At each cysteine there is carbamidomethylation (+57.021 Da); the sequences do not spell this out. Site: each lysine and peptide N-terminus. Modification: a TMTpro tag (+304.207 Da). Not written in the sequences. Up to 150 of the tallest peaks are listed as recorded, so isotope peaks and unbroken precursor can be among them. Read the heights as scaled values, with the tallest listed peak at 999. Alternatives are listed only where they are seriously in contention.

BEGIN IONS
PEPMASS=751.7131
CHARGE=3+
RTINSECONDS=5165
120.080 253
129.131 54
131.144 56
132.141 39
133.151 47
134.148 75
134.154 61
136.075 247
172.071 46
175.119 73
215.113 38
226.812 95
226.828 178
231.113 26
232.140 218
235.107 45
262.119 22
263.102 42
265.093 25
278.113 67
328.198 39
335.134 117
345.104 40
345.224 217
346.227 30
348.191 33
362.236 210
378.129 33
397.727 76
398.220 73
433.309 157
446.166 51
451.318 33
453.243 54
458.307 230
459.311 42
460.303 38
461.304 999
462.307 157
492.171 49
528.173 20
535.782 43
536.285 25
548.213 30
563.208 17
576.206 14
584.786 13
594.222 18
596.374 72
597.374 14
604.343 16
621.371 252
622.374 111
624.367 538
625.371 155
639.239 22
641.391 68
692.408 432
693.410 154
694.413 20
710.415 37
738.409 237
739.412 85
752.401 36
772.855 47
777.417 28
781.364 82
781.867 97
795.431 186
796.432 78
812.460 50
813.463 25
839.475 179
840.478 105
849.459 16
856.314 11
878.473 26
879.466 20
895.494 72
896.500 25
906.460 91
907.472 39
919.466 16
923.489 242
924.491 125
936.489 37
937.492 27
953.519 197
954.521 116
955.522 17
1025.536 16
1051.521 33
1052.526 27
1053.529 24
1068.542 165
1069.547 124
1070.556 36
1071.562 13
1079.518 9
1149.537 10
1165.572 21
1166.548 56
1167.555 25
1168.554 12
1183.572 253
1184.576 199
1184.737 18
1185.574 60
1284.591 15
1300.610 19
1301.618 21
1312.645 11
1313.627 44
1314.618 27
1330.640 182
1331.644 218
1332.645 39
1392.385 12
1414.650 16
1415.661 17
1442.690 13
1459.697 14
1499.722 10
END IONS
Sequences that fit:
#1 GVYNGQFDDNFAYLLGR, very strong
Elemental formula: C97[13C]7H150N24[15N]2O30
Mass error: -0.5 ppm
Bonds covered: 16 of 16
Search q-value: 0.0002
Protein: Pmm protein (pmm, Q6MRQ8)
Residues: 14-30
Protein's organism: Bdellovibrio bacteriovorus
Neutral mass: 2252.117 Da
Matched peaks: 461.304 is b(2); 624.367 is b(3); 692.408 is y(6); 120.080 is immonium F; 1183.572 is y(10); 621.371 is y(5); 136.075 is immonium Y; 923.489 is b(6); 738.409 is b(4); 458.307 is y(4); 232.140 is y(2); 1331.644 is y(11) 13C; 345.224 is y(3); 362.236 is b(1); 1184.576 is y(10) 13C; 953.519 is y(8); 795.431 is b(5); 1330.640 is y(11); 839.475 is y(7); 1068.542 is y(9); 433.309 is a(2); 462.307 is b(2) 13C; 625.371 is b(3) 13C; 693.410 is y(6) 13C; 924.491 is b(6) 13C; 1069.547 is y(9) 13C; 335.134 is YNG internal; 954.521 is y(8) 13C; 622.374 is y(5) 13C; 840.478 is y(7) 13C; 906.460 is b(6)-NH3; 739.412 is b(4) 13C; 796.432 is b(5) 13C; 134.148 is tag reporter; 175.119 is y(1); 895.494 is a(6); 596.374 is a(3); 278.113 is YN internal; 134.154 is tag reporter; 1185.574 is y(10) 13C2; 1166.548 is y(10)-NH3; 131.144 is tag reporter; 129.131 is tag reporter; 492.171 is FDDN internal; 133.151 is tag reporter; 172.071 is NG internal; 235.107 is AY internal; 459.311 is y(4) 13C; 263.102 is FD internal; 345.104 is DDN internal; 132.141 is tag reporter; 907.472 is b(6)-NH3 13C; 1332.645 is y(11) 13C2; 328.198 is y(3)-NH3; 215.113 is y(2)-NH3; 936.489 is y(8)-NH3; 710.415 is a(4); 1070.556 is y(9) 13C2; 1051.521 is y(9)-NH3; 348.191 is AYL internal; 378.129 is FDD internal; 346.227 is y(3) 13C; 777.417 is b(5)-H2O; 1052.526 is y(9)-NH3 13C; 937.492 is y(8)-NH3 13C; 1167.555 is y(10)-NH3 13C; 896.500 is a(6) 13C; 1053.529 is y(9)-NH3 13C2; 262.119 is NF internal; 1301.618 is b(9) 13C; 694.413 is y(6) 13C2; 1300.610 is b(9); 1415.661 is b(10) 13C; 955.522 is y(8) 13C2; 1414.650 is b(10); 604.343 is y(5)-NH3; 597.374 is a(3) 13C; 1071.562 is y(9) 13C3; 1168.554 is y(10)-NH3 13C2

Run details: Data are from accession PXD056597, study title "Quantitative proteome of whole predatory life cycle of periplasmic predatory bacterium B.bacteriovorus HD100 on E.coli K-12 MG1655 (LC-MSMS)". Sample organism: Bdellovibrio bacteriovorus HD100. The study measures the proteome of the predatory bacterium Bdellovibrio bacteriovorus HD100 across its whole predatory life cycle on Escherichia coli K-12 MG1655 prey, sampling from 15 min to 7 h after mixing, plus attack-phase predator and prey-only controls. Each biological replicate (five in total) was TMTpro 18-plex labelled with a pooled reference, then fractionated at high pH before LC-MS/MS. Proteins were digested with trypsin. Run on Orbitrap Fusion Lumos.